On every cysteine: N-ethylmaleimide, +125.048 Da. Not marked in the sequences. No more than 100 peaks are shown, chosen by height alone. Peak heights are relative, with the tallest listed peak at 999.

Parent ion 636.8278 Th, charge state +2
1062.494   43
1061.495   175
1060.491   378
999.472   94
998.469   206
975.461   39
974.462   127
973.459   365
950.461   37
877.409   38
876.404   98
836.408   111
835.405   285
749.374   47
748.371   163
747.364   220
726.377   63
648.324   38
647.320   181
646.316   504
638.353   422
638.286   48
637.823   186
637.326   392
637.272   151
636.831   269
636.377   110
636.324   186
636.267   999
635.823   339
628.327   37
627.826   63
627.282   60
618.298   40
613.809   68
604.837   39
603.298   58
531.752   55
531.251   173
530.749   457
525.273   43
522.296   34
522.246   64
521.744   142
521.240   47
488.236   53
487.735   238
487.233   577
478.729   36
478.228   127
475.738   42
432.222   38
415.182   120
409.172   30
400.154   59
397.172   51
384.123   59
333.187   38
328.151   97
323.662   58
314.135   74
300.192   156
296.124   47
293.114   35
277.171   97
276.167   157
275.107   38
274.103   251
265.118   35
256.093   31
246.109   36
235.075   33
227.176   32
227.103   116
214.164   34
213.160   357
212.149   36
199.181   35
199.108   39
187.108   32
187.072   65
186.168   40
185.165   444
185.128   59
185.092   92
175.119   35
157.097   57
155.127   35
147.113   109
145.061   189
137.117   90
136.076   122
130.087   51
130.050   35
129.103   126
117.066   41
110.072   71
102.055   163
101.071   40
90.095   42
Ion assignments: y1+ 175.119; y3+ 333.187; y6+ 646.316; y6++ 323.662; y7+ 747.364; y8+ 876.404; y9+ 973.459; y9++ 487.233; y10+ 1060.491; y10++ 530.749; b2+ 213.160; b3+ 300.192; y9-H2O++ 478.228; y10-H2O++ 521.744; a2+ 185.165; p-H2O++ 627.826; int. SP-CO 157.097; int. SP 185.092; int. VS 187.108; int. TP 199.108; int. PE 227.103; int. SPE-H2O 296.124; int. SPE 314.135; int. PET 328.151; int. SPET 415.182; imm. E 102.055; a2+ M+1 186.168; b2+ M+1 214.164; y9-H2O++ M+1 478.729; y9++ M+1 487.735; y9++ M+2 488.236; y10-H2O++ M+1 522.246; y10++ M+1 531.251; y10++ M+2 531.752; p-H2O++ M+1 628.327; y6+ M+1 647.320; y6+ M+2 648.324; y7+ M+1 748.371; y7+ M+2 749.374; y8+ M+1 877.409; y9+ M+1 974.462; y9+ M+2 975.461; y10+ M+1 1061.495; y10+ M+2 1062.494
Suggested sequence: LVSPETPSETGR, probability 0.99
Modifications: none
Molecular formula: C53H89N15O21
Monoisotopic mass: 1271.6357 Da
Error: +4.2 ppm
Explained intensity: 50%
Cleavages seen: 7 of 11
Protein: Ubiquitin carboxyl-terminal hydrolase MINDY-3 homolog (mindy3, Q9VWN5)
Position in protein: 414-425
Taxon: Drosophila melanogaster
Precursor neutral mass: 1271.641 Da
Residues whose order the peaks leave open: L1-V2, P7-E9, T10-G11

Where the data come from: The sample is from Drosophila melanogaster. Experimental condition: strain: S2R+; material: cells; silac mix: Hakai knockdown (heavy) vs lacZ control knockdown (light), forward. The digesting enzyme was trypsin. Mass spectrometer Q Exactive Plus, fragmentation HCD.